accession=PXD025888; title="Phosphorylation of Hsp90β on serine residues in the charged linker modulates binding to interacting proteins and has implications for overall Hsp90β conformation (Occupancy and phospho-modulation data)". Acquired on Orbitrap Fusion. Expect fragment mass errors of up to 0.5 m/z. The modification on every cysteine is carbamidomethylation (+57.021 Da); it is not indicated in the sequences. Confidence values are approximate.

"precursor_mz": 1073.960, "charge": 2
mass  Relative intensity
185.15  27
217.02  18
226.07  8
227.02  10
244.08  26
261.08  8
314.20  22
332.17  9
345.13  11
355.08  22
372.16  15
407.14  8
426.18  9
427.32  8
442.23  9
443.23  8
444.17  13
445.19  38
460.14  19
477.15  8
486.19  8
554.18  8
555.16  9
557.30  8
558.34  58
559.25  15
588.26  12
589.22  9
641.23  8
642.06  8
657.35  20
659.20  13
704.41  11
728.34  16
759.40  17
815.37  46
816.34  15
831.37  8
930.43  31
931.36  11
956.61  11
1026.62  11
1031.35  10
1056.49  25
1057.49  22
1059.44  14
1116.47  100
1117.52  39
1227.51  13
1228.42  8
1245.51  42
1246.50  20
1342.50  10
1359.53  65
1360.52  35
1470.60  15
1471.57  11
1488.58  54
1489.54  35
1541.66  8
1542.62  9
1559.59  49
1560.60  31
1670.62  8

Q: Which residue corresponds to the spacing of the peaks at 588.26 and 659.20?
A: Difference 70.94, in line with alanine (A) (residue mass 71.04).

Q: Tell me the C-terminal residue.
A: R = arginine.

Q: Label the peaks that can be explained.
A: 185.15 is y1+, 314.20 is y2+, 445.19 is y3+, 558.34 is y4+, 657.35 is y5+, 728.34 is y6+, 815.37 is y7+, 930.43 is y8+, 1059.44 is y9+, 1116.47 is y10+, 1245.51 is y11+, 1359.53 is y12+, 1488.58 is y13+, 1559.59 is y14+, 217.02 is b2+, 345.13 is b3+, 460.14 is b4+, 588.26 is b5+, 659.20 is b6+, 1031.35 is b9+, 1227.51 is y11-H2O+, 1342.50 is y12-NH3+, 1470.60 is y13-H2O+, 1541.66 is y14-H2O+, 1542.62 is y14-NH3+, 1670.62 is y15-NH3+, 442.23 is b4-H2O+, 641.23 is b6-H2O+, 559.25 is y4+ iso1, 816.34 is y7+ iso1, 931.36 is y8+ iso1, 1117.52 is y10+ iso1, 1228.42 is y11-H2O+ iso1, 1246.50 is y11+ iso1, 1360.52 is y12+ iso1, 1489.54 is y13+ iso1, 1560.60 is y14+ iso1

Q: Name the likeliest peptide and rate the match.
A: SEQDQAENEGEDSAVLMER[Label:13C(6)15N(4)] - almost certain, 99%

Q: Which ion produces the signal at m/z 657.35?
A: m/z 657.35 represents y5+, namely the last 5 residues (VLMER), charge 1+.